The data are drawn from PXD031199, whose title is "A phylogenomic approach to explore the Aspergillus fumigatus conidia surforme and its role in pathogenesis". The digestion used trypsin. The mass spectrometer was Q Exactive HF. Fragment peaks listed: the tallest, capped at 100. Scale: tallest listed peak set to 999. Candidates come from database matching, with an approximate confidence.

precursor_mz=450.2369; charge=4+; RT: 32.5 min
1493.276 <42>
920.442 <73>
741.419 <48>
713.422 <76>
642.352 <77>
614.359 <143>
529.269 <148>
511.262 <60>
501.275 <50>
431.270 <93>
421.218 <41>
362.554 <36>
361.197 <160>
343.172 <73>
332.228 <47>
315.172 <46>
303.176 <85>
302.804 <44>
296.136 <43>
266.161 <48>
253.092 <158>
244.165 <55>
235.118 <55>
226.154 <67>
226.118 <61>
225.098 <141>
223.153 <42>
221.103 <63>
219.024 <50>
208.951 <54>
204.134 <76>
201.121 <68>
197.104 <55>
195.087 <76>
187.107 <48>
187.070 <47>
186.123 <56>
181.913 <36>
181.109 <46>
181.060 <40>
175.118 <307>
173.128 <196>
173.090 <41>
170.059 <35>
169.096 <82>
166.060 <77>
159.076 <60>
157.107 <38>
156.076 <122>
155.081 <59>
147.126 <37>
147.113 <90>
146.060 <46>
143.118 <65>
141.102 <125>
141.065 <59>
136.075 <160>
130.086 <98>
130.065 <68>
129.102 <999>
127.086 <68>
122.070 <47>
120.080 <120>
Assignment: RDAVSIVHGTDTDKQR [99%]
Elemental formula: C73H124N26O27; Precursor error: +3.1 ppm; Explained intensity: 23%; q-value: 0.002; Precursor neutral mass: 1796.918 Da
Fragment assignments: 157.107 = y1-H2O+ | 175.118 = y1+ | 303.176 = y2+ | 315.172 = a3+ | 343.172 = b3+ | 431.270 = y3+ | 501.275 = a5+ | 511.262 = b5-H2O+ | 529.269 = b5+ | 614.359 = a6+ | 642.352 = b6+ | 713.422 = a7+ | 741.419 = b7+ | 920.442 = y8+